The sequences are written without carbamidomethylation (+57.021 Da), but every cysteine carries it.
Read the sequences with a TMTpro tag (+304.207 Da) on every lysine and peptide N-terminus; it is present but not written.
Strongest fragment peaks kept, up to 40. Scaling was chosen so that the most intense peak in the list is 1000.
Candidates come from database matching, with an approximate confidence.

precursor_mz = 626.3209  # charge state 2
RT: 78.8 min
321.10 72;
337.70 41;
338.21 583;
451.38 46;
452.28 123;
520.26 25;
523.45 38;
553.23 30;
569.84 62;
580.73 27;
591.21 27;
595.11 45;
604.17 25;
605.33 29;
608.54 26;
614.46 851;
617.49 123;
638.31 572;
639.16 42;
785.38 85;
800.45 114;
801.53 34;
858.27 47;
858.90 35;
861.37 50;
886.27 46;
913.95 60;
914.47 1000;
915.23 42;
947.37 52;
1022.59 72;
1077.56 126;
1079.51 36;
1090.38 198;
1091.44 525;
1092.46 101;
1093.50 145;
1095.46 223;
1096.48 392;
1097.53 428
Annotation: 338.21 = y2 +YR, 614.46 = y4 +FE, 800.45 = y6 +AD, 452.28 = b1 +F, 523.45 = b2 +A, 638.31 = b3 +D, 785.38 = b4 +F, 914.47 = b5 +E, 1077.56 = b6 +Y, 321.10 = y2-NH3, 617.49 = prec-H2O^2, 639.16 = b3 13C, 801.53 = y6 13C
Candidates:
- FADFEYR - 99%
Calculated mass: 1250.6256 Da; Intensity explained: 57%; Cleavages seen: 6 of 6; Species: Mus musculus; Measured neutral mass: 1250.627 Da; Termini: one end was not made by the enzyme; Order taken from the database: none

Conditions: Origin (species): Mus musculus. Protease for the digest: trypsin. Fragmentation: CID; instrument: Orbitrap Eclipse. Expect fragment mass errors of up to 0.5 m/z.